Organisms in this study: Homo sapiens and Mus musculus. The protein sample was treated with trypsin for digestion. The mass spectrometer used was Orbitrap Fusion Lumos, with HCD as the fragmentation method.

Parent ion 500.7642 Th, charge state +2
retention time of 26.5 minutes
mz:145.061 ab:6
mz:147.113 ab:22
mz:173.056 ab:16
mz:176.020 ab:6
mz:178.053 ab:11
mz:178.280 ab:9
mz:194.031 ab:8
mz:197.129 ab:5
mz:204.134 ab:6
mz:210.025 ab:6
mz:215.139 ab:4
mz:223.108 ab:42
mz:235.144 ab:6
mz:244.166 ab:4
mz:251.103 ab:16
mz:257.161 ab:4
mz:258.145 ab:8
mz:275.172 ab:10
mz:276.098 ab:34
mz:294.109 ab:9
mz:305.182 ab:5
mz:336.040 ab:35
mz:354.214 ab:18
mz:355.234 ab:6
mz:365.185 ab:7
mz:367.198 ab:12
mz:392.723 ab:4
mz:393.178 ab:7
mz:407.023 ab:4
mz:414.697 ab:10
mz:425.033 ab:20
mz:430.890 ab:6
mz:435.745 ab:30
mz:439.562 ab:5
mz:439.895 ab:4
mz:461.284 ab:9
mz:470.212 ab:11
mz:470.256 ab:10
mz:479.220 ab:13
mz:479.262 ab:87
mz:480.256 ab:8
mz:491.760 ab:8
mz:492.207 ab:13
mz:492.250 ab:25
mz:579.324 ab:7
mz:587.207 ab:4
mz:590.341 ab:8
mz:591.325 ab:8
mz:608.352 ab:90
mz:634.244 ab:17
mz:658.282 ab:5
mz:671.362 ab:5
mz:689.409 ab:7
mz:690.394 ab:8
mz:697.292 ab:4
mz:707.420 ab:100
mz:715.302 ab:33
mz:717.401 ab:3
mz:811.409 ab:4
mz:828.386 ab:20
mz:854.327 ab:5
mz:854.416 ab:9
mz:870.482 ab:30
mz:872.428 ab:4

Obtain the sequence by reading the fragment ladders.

The precursor, m/z 500.7642 with charge state 2+, has neutral mass 999.514 Da.

y series, read from the C-terminus, beginning at water plus a proton (19.018):
y1 147.113: +128.095 = K
y3 305.182: +158.069 = perhaps A + S, or G + T (order unknown)
y4 461.284: +156.102 = R
y5 608.352: +147.068 = F
y6 707.420: +99.068 = V
y7 870.482: +163.062 = Y
From: last y ion; to: whole peptide (MH+); difference: 130.04 = S with the terminal +43.01

b ladder (N-terminus first), start = proton (1.007):
b(n) 294.109: +293.102 = a gap of unknown composition
b(n) 393.178: +99.069 = V
b(n) 854.416: +461.238 = a gap of unknown composition
Difference between MH+ less water and the last b ion: 128.09 = K

Putting the steps together: [Carbamyl]-SYVFR(158.069 Da)K. This is not a full sequence.

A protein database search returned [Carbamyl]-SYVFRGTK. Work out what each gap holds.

158.069 Da is GT, whose residues add up to 158.069.
The peptide's calculated mass is 999.514 Da.

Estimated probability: 90%
Fragment ions:
mz,ion
707.42,y6
608.35,y5
276.10,b2-H2O
870.48,y7
435.75,y7²⁺
492.25,precursor-NH3²⁺
147.11,y1
354.21,y6²⁺
294.11,b2
854.42,b7
461.28,y4
591.33,y5-NH3
590.34,y5-H2O
690.39,y6-NH3
491.76,precursor-H2O²⁺
393.18,b3
365.19,a3
689.41,y6-H2O
305.18,y3